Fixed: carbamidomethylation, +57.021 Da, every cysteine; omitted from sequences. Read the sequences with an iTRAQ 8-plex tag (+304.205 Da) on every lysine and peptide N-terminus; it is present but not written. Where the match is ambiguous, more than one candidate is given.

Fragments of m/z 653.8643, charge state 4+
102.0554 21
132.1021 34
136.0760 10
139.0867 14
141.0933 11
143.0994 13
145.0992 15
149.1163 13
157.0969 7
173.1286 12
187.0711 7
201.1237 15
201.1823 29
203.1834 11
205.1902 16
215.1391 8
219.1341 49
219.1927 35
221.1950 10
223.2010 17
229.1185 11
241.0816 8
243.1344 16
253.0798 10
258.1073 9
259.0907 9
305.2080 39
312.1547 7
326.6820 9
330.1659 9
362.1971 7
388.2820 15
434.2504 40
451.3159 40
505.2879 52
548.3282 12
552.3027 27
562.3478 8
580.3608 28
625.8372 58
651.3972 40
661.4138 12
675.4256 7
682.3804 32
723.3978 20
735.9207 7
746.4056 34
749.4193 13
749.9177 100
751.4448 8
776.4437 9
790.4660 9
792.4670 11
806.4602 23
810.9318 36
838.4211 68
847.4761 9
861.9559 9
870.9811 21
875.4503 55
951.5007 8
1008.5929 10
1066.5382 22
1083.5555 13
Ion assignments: 451.3159: y1 +K | 580.3608: y2 +E | 651.3972: y3 +A | 552.3027: b7(2+) | 625.8372: b8(2+) +F | 682.3804: b9(2+) +L | 746.4056: b10(2+) +Q | 810.9318: b11(2+) +E | 875.4503: b12(2+) +E | 562.3478: y2-H2O | 102.0554: immonium E
Matches:
1) GDRELVEFLQEEIVAEK	0.99
Molecular formula: C102[13C]14H190N28[15N]2O37; Monoisotopic mass: 2611.4319 Da; Error: -1.4 ppm; Bonds covered: 9 of 16; Observed mass: 2611.428 Da; Order not fixed by the main ion series: G1-E7, I13-V14

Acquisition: Sample origin: Penaeus vannamei. Protein cleavage by trypsin. These spectra were measured on Q Exactive HF.